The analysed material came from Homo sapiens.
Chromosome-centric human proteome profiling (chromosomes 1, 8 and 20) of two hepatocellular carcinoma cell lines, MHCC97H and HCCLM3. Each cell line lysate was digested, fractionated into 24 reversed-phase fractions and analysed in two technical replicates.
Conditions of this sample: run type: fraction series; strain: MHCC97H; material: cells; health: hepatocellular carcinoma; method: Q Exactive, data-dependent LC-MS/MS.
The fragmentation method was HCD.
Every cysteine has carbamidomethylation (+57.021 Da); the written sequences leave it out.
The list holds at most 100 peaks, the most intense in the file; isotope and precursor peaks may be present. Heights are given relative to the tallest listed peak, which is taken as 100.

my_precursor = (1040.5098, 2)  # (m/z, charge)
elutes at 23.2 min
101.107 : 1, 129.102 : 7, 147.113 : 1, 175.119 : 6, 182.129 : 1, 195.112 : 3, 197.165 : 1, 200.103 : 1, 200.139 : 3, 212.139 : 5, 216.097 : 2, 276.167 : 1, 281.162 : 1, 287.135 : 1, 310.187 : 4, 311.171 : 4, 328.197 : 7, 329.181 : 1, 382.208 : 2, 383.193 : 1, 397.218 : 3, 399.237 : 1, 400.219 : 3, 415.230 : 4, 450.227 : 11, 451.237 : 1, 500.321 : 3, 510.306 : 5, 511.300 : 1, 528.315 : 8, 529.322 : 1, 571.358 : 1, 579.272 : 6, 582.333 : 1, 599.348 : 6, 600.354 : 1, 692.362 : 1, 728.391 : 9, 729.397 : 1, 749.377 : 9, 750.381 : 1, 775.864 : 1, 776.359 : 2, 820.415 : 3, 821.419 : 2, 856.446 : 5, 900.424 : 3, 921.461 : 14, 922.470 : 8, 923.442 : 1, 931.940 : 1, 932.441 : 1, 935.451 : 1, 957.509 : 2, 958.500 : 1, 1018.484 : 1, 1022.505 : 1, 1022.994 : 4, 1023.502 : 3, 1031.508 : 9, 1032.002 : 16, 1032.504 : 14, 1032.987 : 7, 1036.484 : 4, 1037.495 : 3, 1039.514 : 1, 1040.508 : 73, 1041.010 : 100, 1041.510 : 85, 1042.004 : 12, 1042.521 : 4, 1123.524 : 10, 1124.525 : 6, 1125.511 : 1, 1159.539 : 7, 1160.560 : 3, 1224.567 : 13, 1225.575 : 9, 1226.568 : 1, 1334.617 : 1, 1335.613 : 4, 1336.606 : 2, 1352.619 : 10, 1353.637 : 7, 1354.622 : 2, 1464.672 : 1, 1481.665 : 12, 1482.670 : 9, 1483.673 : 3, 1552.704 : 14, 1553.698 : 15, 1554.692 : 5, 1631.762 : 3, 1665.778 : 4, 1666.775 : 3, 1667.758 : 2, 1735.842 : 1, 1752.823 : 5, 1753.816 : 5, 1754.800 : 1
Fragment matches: 175.119: y(1), 276.167: y(2), 450.227: y(4), 579.272: y(5), 692.362: y(6), 749.377: y(7), 820.415: y(8), 921.461: y(9), 1036.484: y(10), 1123.524: y(11), 1224.567: y(12), 1352.619: y(13), 1481.665: y(14), 1552.704: y(15), 1665.778: y(16), 1752.823: y(17), 200.139: b(2), 328.197: b(3), 415.230: b(4), 528.315: b(5), 599.348: b(6), 728.391: b(7), 856.446: b(8), 957.509: b(9), 1159.539: b(11), 1018.484: y(10)-18, 1334.617: y(13)-18, 1335.613: y(13)-17, 931.940: y(18)-18(2+), 182.129: b(2)-18, 310.187: b(3)-18, 311.171: b(3)-17, 397.218: b(4)-18, 510.306: b(5)-18, 582.333: b(6)-17, 101.107: a(1), 500.321: a(5), 571.358: a(6), 1031.508: prec-18(2+), 1032.002: prec-17(2+), 1040.508: prec(2+), 200.103: int. AQ, 216.097: int. QS, 287.135: int. AQS, 329.181: int. QSL, 400.219: int. AQSL, 529.322: b(5) M+1, 600.354: b(6) M+1, 729.397: b(7) M+1, 750.381: y(7) M+1, 821.419: y(8) M+1, 922.470: y(9) M+1, 932.441: y(18)-18(2+) M+1, 1032.504: prec-17(2+) M+1, 1037.495: y(10) M+1, 1041.010: prec(2+) M+1, 1041.510: prec(2+) M+2, 1042.004: prec(2+) M+3, 1124.525: y(11) M+1, 1225.575: y(12) M+1, 1226.568: y(12) M+2, 1336.606: y(13)-17 M+1, 1482.670: y(14) M+1, 1483.673: y(14) M+2, 1553.698: y(15) M+1, 1554.692: y(15) M+2, 1666.775: y(16) M+1, 1753.816: y(17) M+1
Candidate peptides:
#1 KAQSLAEQTSDTAGLESSTR: 0.99
Modified residues: none
Chemical formula: C83H142N26O36
Calculated mass: 2079.0080 Da
Error: -1.4 ppm
From protein: Transcriptional repressor NF-X1 (NFX1, Q12986)
Protein positions: 120-139
Protein's organism: Homo sapiens
Precursor neutral mass: 2079.005 Da